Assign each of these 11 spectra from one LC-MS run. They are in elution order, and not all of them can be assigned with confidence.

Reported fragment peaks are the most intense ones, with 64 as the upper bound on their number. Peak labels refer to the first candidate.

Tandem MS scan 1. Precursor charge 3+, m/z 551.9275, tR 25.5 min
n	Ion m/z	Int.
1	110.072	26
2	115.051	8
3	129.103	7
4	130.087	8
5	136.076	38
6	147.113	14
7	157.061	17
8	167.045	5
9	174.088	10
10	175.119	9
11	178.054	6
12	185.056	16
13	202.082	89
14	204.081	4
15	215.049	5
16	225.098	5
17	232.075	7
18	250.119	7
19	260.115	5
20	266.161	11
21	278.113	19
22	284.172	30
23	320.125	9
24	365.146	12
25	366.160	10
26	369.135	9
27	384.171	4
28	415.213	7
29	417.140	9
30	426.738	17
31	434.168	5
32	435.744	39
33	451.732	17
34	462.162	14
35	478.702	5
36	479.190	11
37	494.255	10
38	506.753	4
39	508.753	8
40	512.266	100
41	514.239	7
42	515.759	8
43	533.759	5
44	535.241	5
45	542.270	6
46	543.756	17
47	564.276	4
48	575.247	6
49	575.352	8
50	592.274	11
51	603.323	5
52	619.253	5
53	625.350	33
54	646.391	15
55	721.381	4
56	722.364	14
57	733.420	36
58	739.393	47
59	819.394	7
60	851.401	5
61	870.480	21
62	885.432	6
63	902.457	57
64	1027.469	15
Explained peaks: y1 (175.119); y6 (722.364); y7 (851.401); b6 (619.253); y5-NH3 (542.270); imm Y (136.076)
Sequence: KSGDAC(+57.02)IAEYQQAGR
Probability: 0.65

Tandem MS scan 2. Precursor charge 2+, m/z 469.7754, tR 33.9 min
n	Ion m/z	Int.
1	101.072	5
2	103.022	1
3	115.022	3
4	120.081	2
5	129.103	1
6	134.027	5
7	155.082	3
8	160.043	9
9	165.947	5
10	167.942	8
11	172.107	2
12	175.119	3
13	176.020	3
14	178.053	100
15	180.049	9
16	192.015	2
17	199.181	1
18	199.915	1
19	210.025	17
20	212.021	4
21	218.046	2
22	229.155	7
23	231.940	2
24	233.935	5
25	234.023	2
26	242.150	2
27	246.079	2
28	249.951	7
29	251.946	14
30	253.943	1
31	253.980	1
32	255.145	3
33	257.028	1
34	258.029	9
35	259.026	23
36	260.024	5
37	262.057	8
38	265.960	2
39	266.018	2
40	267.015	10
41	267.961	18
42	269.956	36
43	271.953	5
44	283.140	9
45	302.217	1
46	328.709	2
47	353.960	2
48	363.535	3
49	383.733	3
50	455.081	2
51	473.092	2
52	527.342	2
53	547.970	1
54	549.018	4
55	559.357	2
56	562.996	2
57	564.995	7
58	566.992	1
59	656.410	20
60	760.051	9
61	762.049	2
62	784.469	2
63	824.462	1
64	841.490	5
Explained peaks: y1 (175.119); y5 (559.357); y6 (656.410); y6++ (328.709); y7 (784.469); y8 (841.490); b2 (155.082); b3 (283.140); y7-H2O++ (383.733); y8-NH3 (824.462); a3 (255.145); imm Q (101.072)
Sequence: PGQPGTILR
Probability: 0.75

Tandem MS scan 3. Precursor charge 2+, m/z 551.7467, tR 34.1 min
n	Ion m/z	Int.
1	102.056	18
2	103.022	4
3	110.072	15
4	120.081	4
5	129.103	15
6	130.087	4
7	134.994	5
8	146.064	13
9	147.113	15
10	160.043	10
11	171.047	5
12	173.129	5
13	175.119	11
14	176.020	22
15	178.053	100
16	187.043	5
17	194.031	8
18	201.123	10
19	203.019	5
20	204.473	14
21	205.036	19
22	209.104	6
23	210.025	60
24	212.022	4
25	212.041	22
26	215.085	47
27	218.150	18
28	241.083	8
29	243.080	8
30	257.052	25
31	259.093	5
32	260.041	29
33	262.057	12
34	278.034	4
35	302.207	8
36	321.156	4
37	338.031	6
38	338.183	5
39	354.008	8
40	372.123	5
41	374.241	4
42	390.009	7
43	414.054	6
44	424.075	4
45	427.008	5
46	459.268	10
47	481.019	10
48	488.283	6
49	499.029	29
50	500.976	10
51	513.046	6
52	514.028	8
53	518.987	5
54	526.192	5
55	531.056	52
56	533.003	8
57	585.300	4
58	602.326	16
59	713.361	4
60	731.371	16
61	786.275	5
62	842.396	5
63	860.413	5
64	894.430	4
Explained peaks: y1 (147.113); y2 (218.150); y4 (374.241); y5 (488.283); y6 (602.326); y7 (731.371); y8 (860.413); b2 (243.080); b3 (372.123); b7 (786.275); y1-H2O (129.103); y1-NH3 (130.087); y2-NH3 (201.123); y6-NH3 (585.300); y7-H2O (713.361); y8-H2O (842.396); a2 (215.085); imm E (102.056)
Sequence: C(+39.99)VEENNGVAK
Probability: 0.75

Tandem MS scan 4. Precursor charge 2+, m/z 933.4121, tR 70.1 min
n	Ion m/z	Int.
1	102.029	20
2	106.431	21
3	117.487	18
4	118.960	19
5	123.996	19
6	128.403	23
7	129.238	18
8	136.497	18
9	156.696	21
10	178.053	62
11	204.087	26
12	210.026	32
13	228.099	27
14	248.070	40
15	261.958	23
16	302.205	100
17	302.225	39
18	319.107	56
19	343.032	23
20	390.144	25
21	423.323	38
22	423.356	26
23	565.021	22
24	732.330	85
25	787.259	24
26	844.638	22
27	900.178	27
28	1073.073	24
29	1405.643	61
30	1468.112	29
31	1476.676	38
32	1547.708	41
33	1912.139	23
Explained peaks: y7 (732.330); y13 (1405.643); y14 (1476.676); y15 (1547.708); b2 (248.070); b3 (319.107); b4 (390.144)
Sequence: SC(+57.02)AAAGTEC(+57.02)LISGWGN(-17.03)TK
Probability: 0.35

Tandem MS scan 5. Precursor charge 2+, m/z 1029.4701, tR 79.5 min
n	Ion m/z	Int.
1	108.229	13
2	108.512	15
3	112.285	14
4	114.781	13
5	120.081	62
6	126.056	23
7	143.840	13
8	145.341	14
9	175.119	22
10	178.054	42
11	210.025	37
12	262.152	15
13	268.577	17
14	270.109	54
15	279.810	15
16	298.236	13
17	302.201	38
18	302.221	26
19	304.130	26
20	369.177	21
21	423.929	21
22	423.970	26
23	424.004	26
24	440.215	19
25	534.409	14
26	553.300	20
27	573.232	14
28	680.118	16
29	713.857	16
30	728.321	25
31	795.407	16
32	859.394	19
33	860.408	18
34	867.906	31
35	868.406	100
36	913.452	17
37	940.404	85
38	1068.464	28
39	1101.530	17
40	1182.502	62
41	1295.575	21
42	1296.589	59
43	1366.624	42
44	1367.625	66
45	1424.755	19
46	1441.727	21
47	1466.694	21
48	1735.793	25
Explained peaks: y1 (175.119); y5 (728.321); y7 (940.404); y8 (1068.464); y9 (1182.502); y10 (1295.575); y11 (1366.624); y15++ (867.906); y15-NH3++ (859.394); b3-H2O (304.130); b6-H2O (573.232); internal PGD (270.109); internal PGDV (369.177); internal PGDVA (440.215); internal PGDVAL (553.300); imm F (120.081); y15++ isotope (868.406); y10 isotope (1296.589); y11 isotope (1367.625)
Sequence: SSFPGDVALNQPDMC(+57.02)VYR selected as M+2
Probability: 0.90
Backbone bonds with an ion: 8 of 17 | Species: Homo sapiens

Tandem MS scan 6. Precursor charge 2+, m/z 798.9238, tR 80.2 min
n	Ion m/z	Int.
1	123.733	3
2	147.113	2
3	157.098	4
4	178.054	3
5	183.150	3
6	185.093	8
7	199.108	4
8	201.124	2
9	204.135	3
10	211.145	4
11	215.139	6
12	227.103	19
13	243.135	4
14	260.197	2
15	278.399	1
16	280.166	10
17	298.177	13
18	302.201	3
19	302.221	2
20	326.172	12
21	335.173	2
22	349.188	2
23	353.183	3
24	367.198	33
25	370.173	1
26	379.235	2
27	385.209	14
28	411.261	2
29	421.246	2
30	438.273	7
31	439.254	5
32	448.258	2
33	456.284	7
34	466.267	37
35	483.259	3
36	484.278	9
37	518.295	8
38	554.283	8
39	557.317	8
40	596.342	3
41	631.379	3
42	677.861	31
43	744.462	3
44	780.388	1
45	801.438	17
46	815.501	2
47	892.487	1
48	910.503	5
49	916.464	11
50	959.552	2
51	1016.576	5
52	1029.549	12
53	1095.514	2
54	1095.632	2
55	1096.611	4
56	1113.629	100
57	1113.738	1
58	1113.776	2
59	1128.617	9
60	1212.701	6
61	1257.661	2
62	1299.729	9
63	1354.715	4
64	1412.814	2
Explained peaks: y1 (147.113); y2 (260.197); y7 (801.438); y8 (916.464); y9 (1029.549); y10 (1128.617); y11 (1257.661); y12 (1354.715); y12++ (677.861); b2 (243.135); a2 (215.139)
Sequence: LEPEVLDPESVELK
Probability: 0.99
Precursor error: +2.3 ppm | Backbone bonds with an ion: 8 of 13 | Species: Homo sapiens

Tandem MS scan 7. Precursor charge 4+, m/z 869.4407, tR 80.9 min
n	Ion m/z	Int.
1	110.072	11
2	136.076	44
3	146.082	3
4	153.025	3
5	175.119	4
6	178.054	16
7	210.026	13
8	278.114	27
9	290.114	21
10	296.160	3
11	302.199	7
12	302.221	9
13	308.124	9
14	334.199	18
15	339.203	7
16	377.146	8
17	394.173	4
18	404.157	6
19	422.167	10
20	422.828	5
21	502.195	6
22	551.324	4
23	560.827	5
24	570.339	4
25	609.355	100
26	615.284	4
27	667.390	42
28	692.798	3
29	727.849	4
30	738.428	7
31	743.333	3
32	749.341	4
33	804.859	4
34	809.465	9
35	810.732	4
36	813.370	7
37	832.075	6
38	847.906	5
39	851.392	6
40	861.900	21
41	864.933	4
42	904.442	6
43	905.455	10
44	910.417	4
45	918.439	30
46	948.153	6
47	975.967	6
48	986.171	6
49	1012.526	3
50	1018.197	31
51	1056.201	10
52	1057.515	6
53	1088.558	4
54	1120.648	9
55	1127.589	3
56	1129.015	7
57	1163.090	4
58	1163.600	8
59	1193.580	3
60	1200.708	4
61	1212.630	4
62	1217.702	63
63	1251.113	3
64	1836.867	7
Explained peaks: y1 (175.119); y5 (570.339); y6 (667.390); y6++ (334.199); y7 (738.428); y8 (809.465); y11 (1120.648); y11++ (560.827); y12 (1217.702); y12++ (609.355); y25+++ (905.455); y26+++ (948.153); y28+++ (1018.197); y29+++ (1056.201); b3 (308.124); b4 (422.167); b20++ (1129.015); b23+++ (851.392); b3-H2O (290.114); b4-H2O (404.157); b5-NH3 (502.195); b6-NH3 (615.284); b7-NH3 (743.333); a4 (394.173); precursor-NH3++++ (864.933); internal YN (278.114); internal PPT (296.160); internal PLQ (339.203); internal PPTLAA (551.324); imm H (110.072); imm Y (136.076)
Sequence: GSYNPLQYQVAHC(+57.02)GQTAMHLPPTLAAPGQPLR selected as M+1
Probability: 0.90
Backbone bonds with an ion: 12 of 31 | Species: Homo sapiens

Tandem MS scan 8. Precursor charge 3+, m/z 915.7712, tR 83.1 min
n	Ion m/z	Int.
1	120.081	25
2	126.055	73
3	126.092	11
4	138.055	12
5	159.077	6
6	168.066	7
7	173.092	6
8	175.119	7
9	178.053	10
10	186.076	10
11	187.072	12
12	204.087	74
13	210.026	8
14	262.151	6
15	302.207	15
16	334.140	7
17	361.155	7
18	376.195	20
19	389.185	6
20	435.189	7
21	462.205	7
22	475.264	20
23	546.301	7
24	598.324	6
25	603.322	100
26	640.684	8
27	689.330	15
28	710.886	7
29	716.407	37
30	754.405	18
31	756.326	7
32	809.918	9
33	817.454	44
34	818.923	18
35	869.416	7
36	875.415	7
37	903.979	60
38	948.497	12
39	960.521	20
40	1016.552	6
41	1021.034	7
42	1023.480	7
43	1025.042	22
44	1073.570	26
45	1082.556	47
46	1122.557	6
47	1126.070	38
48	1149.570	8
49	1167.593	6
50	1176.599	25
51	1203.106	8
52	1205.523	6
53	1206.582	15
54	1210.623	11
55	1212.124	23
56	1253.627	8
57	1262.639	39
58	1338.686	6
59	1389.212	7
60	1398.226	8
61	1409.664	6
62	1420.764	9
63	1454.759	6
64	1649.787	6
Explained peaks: -
Sequence: no reliable match

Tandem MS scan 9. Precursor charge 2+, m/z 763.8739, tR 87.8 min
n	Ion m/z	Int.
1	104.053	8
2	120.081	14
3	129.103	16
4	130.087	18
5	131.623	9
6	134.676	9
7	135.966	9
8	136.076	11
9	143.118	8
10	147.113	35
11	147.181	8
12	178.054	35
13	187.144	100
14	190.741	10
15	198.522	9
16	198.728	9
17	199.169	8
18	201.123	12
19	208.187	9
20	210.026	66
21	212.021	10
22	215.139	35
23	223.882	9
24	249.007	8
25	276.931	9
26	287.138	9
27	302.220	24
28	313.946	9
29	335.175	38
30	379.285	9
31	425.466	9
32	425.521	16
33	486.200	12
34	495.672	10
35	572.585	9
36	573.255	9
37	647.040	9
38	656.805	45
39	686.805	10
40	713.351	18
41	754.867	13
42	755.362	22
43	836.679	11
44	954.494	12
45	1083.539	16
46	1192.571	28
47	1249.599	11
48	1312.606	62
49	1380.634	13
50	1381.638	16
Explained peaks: y1 (147.113); y3 (335.175); y4 (486.200); y8 (954.494); y9 (1083.539); y11 (1312.606); y11++ (656.805); y12++ (713.351); b2 (215.139); b5 (573.255); b10 (1192.571); b11 (1249.599); b12 (1380.634); y1-H2O (129.103); y1-NH3 (130.087); a2 (187.144); precursor-H2O++ (754.867); precursor-NH3++ (755.362); imm M (104.053); b12 isotope (1381.638)
Sequence: TLNDELEIIEGMK with a sodium ion in place of a proton (+21.982 Da); the site is not settled
Probability: 0.90
Species: Homo sapiens

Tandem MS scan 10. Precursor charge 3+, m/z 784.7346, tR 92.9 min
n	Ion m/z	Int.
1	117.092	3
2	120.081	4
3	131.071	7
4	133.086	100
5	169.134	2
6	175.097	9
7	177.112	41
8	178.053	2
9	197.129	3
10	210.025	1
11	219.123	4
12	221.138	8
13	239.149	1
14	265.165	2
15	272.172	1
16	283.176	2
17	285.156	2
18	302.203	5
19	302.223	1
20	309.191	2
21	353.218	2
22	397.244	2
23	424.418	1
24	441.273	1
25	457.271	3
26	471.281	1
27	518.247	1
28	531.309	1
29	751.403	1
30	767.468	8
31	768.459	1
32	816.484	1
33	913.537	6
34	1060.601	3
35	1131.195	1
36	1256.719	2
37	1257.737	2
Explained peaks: y7 (816.484); y8 (913.537); y8++ (457.271); y9 (1060.601); y11 (1256.719); b5 (518.247); imm F (120.081)
Sequence: TSSIEEC(+57.02)SSLPVFPTNDLLLK selected as M+2
Probability: 0.90
Backbone bonds with an ion: 5 of 20 | Species: Homo sapiens

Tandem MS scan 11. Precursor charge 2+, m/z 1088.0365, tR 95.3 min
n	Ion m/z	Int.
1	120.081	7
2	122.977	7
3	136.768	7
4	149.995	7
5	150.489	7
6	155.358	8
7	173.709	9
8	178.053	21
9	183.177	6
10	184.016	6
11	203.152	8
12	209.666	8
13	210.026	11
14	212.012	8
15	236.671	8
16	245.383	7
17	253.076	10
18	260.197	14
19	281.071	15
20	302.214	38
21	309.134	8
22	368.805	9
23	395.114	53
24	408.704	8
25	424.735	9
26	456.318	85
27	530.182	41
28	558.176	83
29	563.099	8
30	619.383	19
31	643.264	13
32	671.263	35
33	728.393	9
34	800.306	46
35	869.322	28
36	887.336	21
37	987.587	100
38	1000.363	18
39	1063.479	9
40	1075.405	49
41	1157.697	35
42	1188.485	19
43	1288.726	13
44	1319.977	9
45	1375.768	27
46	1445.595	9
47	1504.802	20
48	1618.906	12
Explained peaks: y2 (260.197); y4 (456.318); y5 (619.383); y9 (987.587); y11 (1157.697); y12 (1288.726); y13 (1375.768); y14 (1504.802); b2 (281.071); b3 (395.114); b4 (558.176); b5 (671.263); b6 (800.306); b7 (887.336); b9 (1075.405); b10 (1188.485); b11++ (643.264); b7-H2O (869.322); b8-H2O (1000.363); a2 (253.076); a4 (530.182)
Sequence: C(+39.99)HNYLESMGLPGTLYPVIK
Probability: 0.75

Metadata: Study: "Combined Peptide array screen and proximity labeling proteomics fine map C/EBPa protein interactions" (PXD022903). Organism of origin: Homo sapiens. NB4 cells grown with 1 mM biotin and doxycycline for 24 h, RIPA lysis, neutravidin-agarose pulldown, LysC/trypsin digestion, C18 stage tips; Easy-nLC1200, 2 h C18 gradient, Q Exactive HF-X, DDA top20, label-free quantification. Conditions of this sample: strain: NB4; material: cells; extract: neutravidin pulldown of biotinylated proteins; method: BioID, label-free DDA, Q Exactive HF-X. Digested with trypsin. Note that fragmentation was by HCD.